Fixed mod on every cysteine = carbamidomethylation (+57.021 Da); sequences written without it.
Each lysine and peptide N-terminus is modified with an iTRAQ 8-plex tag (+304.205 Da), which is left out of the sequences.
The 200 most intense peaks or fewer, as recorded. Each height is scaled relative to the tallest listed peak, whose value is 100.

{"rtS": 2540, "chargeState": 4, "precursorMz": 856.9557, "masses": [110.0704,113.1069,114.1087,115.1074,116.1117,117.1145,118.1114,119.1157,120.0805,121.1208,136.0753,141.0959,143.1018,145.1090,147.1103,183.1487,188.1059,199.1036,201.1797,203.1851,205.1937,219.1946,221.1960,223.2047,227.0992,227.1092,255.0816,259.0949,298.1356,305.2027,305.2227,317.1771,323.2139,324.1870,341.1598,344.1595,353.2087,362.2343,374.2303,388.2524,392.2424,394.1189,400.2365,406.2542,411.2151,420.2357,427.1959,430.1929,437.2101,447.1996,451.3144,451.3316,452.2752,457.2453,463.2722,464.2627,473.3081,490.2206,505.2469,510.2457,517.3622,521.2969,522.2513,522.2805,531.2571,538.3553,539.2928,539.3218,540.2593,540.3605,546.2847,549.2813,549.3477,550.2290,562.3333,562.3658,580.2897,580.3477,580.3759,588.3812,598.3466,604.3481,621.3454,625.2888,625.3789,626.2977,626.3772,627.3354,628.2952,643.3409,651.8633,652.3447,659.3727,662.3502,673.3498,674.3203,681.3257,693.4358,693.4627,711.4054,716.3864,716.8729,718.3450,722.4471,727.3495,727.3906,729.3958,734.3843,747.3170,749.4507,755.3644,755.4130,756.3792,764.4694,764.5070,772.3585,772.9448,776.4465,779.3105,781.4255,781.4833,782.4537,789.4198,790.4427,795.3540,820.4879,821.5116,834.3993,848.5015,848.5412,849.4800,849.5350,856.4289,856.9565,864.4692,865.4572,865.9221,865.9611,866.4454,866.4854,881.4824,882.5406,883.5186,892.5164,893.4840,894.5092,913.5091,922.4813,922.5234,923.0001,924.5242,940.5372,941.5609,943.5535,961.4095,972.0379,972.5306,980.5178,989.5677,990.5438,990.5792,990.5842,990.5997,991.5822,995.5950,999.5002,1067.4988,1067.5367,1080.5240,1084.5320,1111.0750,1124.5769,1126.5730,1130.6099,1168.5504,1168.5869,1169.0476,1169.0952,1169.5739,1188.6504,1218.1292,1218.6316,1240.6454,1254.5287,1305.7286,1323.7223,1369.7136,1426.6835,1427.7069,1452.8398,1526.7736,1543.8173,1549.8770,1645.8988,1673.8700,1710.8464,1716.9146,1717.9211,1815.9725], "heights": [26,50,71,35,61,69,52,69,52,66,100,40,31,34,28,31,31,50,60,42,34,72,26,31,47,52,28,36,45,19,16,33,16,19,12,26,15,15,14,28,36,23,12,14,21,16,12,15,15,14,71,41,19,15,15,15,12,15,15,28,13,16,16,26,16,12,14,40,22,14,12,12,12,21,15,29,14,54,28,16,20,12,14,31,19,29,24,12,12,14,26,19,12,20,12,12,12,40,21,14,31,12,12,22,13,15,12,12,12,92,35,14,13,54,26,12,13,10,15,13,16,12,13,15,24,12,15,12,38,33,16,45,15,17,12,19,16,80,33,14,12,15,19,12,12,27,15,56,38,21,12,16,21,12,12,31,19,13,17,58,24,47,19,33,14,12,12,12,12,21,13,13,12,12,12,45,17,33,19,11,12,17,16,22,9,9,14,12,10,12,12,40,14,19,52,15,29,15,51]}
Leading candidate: TGYEKDELEGIVYDDVPEALEK - 0.99
PTMs: only the fixed ones
Calculated monoisotopic mass: 3423.8065 Da
Precursor error: -3.7 ppm
Share of listed intensity explained: 27%
Bond coverage: 15 of 21
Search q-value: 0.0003
Observed mass: 3423.794 Da
Fragment annotation: 113.1069: reporter ion; 114.1087: reporter ion; 115.1074: reporter ion; 116.1117: reporter ion; 117.1145: reporter ion; 118.1114: reporter ion; 119.1157: reporter ion; 121.1208: reporter ion; 136.0753: immonium Y; 374.2303: y4-NH3++; 406.2542: b1; 451.3144: y1; 463.2722: b2; 580.3477: y2; 598.3466: a3; 643.3409: b6-NH3++; 651.8633: b6++; 693.4358: y3; 716.3864: b7++; 764.4694: y4; 856.9565: precursor++++; 865.9611: b10++; 922.4813: b11++; 972.0379: b12++; 990.5792: y6; 1111.0750: b14++; 1168.5869: b15++; 1169.0952: b15++ isotope; 1218.1292: b16++; 1218.6316: b16++ isotope; 1673.8700: b9
Probably co-isolated: SFPLVPPSLDDPITGVSSK, charge 3, m/z 855.48; its peaks: 625.3789: y3; 749.4507: b4; 995.5950: y7; 1716.9146: y14

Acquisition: Sample source (organism): Arachis hypogaea. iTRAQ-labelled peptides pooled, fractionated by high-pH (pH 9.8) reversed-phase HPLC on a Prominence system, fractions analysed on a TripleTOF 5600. Conditions of this sample: run type: fraction series; material: shell; extract: high-pH reversed-phase peptide fraction; itraq channels: mixed treatment conditions. Proteolytic enzyme: trypsin. The instrument in this experiment was TripleTOF 5600.